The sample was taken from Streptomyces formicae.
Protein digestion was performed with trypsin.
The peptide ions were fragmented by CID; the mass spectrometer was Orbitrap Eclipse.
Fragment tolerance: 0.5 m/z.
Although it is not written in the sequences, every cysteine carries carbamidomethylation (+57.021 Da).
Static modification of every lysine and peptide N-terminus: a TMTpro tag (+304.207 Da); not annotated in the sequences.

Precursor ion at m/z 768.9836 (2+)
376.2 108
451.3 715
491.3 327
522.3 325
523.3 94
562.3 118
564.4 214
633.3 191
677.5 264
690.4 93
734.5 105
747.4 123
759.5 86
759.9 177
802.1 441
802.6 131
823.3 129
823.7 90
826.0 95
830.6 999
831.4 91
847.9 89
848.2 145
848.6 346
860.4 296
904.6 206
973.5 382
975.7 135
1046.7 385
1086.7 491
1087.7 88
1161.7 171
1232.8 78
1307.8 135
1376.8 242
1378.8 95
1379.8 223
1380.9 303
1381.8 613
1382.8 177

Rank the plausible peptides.
ADAAGGLLIK
Conf.: 99%

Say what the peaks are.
{"451.3": "y1", "564.4": "y2", "677.5": "y3", "904.6": "y6", "975.7": "y7", "1046.7": "y8", "1161.7": "y9", "376.2": "b1", "491.3": "b2", "562.3": "b3", "633.3": "b4", "690.4": "b5", "747.4": "b6", "860.4": "b7", "973.5": "b8", "1086.7": "b9", "830.6": "y5-17", "759.9": "p-18^2", "831.4": "y5-17 iso1", "1087.7": "b9 iso1"}

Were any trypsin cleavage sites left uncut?
It has none.